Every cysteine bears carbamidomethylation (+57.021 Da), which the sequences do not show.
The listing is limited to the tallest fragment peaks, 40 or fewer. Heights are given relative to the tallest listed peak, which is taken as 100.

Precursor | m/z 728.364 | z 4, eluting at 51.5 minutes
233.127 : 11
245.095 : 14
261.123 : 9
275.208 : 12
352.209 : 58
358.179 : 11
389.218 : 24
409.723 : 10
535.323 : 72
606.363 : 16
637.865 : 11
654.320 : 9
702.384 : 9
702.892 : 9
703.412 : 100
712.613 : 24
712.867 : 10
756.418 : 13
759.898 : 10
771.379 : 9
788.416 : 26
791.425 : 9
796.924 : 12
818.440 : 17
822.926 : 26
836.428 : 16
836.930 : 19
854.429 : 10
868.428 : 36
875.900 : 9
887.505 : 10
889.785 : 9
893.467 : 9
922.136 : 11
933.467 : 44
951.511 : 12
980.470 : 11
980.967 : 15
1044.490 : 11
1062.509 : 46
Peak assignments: internal PY-CO 233.13, b2 245.10, internal PY 261.12, y2 275.21, y6(2+) 352.21, b3 358.18, internal PYK 389.22, y7(2+) 409.72, y4 535.32, y5 606.36, b10(2+) 637.87, b11(2+) 702.38, b11(2+) iso1 702.89, y6 703.41, b12(2+) 759.90, b13(2+) 788.42, y7 818.44, b14(2+) 868.43, b7-CH4SO 887.51, y8 933.47, b7 951.51, y17(2+) 980.47, y17(2+) iso1 980.97, y9-H2O 1044.49, y9 1062.51
Proposed sequence: M[Oxidation]PLK[GG]TLHPLLEDGCIEDDPAPYKK, probability 0.99
Calculated monoisotopic mass: 2909.4303 Da
Intensity explained: 75%
Observed mass: 2909.427 Da
Order not shown by the fragments: M1-P2, K4-H7, P8-L10, P21-Y22

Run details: organism=Mus musculus. Recorded for this sample: material: macrophages; treatment: lipopolysaccharide; extract: K-ε-GG ubiquitin remnant peptide enrichment. enzyme=trypsin. Precursors were fragmented using HCD; instrument: Q Exactive.